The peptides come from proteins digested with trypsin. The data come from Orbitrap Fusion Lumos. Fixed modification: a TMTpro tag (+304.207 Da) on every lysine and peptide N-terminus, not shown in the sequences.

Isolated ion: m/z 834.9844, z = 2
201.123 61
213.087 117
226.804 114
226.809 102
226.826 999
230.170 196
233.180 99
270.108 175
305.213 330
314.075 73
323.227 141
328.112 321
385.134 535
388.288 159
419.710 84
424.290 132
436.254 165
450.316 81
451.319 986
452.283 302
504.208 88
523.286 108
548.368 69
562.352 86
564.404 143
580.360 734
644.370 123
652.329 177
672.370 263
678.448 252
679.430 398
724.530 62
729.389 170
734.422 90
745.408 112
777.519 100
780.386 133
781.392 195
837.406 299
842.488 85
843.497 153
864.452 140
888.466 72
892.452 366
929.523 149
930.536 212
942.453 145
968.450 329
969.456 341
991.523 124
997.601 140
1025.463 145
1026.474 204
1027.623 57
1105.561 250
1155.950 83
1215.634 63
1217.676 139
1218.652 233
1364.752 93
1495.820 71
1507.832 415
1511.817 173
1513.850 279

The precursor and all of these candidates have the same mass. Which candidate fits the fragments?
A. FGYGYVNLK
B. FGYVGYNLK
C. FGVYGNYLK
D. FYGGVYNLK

Candidate A.

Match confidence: almost certain
Identified fragments: {"451.319": "y(1)", "892.452": "b(5)", "305.213": "intact tag", "452.283": "b(1)", "672.370": "b(3)", "678.448": "y(3)", "1105.561": "b(7)", "1218.652": "b(8)", "729.389": "b(4)", "564.404": "y(2)", "997.601": "y(6)", "864.452": "a(5)", "1217.676": "y(8)", "424.290": "a(1)", "991.523": "b(6)", "644.370": "a(3)", "777.519": "y(4)"}
Likely interfering peptide: MSEQGMGPDDFASYVEK [z=3] - b(2) 523.286, y(2) 580.360, b(3) 652.329, y(3) 679.430, b(4) 780.386, b(5) 837.406, y(5) 929.523, b(6) 968.450